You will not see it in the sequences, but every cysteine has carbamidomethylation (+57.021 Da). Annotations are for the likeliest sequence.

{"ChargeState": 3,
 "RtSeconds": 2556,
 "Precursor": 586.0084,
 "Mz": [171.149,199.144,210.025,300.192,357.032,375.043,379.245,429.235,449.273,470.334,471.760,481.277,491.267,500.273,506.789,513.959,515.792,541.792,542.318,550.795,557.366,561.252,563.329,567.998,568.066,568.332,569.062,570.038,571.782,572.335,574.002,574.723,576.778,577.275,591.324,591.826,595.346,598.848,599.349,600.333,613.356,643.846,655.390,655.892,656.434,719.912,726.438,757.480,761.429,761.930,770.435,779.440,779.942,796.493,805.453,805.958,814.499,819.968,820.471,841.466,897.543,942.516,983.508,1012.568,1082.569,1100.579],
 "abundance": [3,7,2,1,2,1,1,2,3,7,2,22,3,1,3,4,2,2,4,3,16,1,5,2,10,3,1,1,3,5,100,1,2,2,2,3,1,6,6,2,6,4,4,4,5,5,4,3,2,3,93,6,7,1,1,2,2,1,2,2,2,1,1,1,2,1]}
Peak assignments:
m/z 770.435: y15-H2O²⁺
m/z 557.366: y5
m/z 470.334: y4
m/z 779.942: y15²⁺ 13C
m/z 199.144: b2
m/z 613.356: b6
m/z 599.349: y12-H2O²⁺ 13C
m/z 779.440: y15²⁺
m/z 598.848: y12-H2O²⁺
m/z 656.434: y6
m/z 572.335: y11²⁺
m/z 719.912: y14-H2O²⁺
m/z 563.329: y11-H2O²⁺
m/z 655.892: y13-H2O²⁺ 13C
m/z 655.390: y13-H2O²⁺
m/z 726.438: b7
m/z 542.318: b5
m/z 171.149: a2
m/z 757.480: y7
m/z 449.273: y9-H2O²⁺
m/z 506.789: y10-H2O²⁺
m/z 515.792: y10²⁺
m/z 820.471: y16-H2O²⁺ 13C
m/z 1082.569: b11-H2O
m/z 429.235: b4
m/z 814.499: y8
m/z 841.466: b8
m/z 897.543: y9-H2O
m/z 300.192: b3
m/z 796.493: y8-H2O
m/z 595.346: b6-H2O
m/z 942.516: b9
m/z 819.968: y16-H2O²⁺
m/z 1012.568: y10-H2O
m/z 1100.579: b11
m/z 379.245: y7²⁺
Plausible peptides:
1. VVTELALDTGTVSPLLK | very strong
Chemical formula: C79H138N18O26
Monoisotopic mass: 1755.0030 Da
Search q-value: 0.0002
Source protein: HTH-type transcriptional regulator MgrA (mgrA, P0C1S0)
Residues: 58-74
Protein's organism: Staphylococcus aureus
Neutral mass: 1755.003 Da
Residues the ladder does not order: P14-K17

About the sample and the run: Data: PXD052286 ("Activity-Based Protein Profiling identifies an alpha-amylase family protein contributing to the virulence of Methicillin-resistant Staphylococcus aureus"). Source species: Staphylococcus aureus. Experimental condition: strain: USA300 JE2; material: cells; medium: tryptic soy agar with 100 mM MgCl2; time: 24 h growth; extract: streptavidin enrichment of probe-labelled proteins. The digestion used trypsin. Run on LTQ Orbitrap, fragmented with CID.